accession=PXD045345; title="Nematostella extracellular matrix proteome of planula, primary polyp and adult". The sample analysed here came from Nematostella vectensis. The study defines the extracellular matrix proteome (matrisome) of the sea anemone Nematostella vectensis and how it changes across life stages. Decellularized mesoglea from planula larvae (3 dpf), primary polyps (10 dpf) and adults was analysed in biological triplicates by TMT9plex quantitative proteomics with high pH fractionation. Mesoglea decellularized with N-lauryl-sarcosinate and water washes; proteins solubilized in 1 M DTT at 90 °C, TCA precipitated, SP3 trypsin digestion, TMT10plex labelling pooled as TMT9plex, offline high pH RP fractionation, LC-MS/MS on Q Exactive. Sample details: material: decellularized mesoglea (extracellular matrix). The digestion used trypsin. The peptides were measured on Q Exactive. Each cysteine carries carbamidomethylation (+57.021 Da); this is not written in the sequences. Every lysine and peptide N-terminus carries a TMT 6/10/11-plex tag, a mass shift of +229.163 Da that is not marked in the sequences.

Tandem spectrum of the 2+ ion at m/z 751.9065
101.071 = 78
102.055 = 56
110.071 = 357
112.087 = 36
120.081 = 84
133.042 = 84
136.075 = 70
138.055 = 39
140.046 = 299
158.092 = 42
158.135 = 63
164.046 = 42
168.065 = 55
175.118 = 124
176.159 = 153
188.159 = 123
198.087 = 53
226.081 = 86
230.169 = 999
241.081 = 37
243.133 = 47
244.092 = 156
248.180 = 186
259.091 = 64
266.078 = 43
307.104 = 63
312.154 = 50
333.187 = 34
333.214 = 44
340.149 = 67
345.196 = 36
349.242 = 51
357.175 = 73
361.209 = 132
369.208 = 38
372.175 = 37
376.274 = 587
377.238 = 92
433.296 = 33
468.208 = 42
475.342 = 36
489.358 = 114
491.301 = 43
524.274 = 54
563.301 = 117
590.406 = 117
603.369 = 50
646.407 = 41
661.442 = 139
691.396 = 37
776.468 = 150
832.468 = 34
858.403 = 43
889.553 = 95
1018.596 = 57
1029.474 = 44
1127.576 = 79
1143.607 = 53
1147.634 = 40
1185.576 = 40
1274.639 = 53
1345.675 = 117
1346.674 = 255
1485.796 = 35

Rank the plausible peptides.
* MYFGEGNVK - 99%

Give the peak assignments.
376.274 [y1], 475.342 [y2], 646.407 [y4], 832.468 [y6], 361.209 [b1], 524.274 [b2], 333.214 [a1], 102.055 [imm E], 120.081 [imm F], 136.075 [imm Y], 230.169 [tag ion]

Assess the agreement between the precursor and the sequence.
theoretical_mz=751.9075; error=-1.4 ppm.

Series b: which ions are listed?
b1 and b2.

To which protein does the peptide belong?
Serine/threonine-protein kinase TOR (NEMVEDRAFT_v1g162805, A7RU99), residues 1966 to 1974.